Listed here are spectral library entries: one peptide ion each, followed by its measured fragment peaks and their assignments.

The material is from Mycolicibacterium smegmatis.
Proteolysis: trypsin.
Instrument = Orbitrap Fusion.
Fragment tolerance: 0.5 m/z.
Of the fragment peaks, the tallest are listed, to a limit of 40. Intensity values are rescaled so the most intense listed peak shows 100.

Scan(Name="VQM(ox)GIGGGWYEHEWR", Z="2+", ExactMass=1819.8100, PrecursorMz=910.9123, mass_to_charge=[129.11, 130.18, 171.15, 175.11, 185.16, 186.12, 197.13, 211.06, 213.22, 228.22, 242.20, 285.19, 290.13, 347.20, 361.24, 387.07, 432.23, 433.24, 489.40, 490.25, 560.43, 610.74, 627.32, 756.41, 804.85, 820.72, 844.96, 861.45, 874.85, 878.67, 879.45, 902.57, 919.49, 920.46, 1219.59, 1276.65, 1277.57, 1278.58, 1279.64, 1329.62], h=[100, 18, 23, 48, 27, 49, 21, 18, 19, 66, 25, 38, 25, 22, 60, 19, 64, 18, 19, 29, 23, 23, 39, 21, 17, 18, 19, 20, 27, 33, 46, 21, 24, 17, 17, 70, 58, 27, 19, 17], ion=["", "", "", "y1+", "", "", "", "b2-NH3+", "", "b2+", "", "", "", "a3+", "y2+", "", "b4+", "b4+ M+1", "", "y3+", "", "", "y4+", "y5+", "", "", "", "y14++", "", "", "", "", "y6+", "y6+ M+1", "y9+", "y10+", "y10+ M+1", "", "", ""])
Chance of being right: 0.99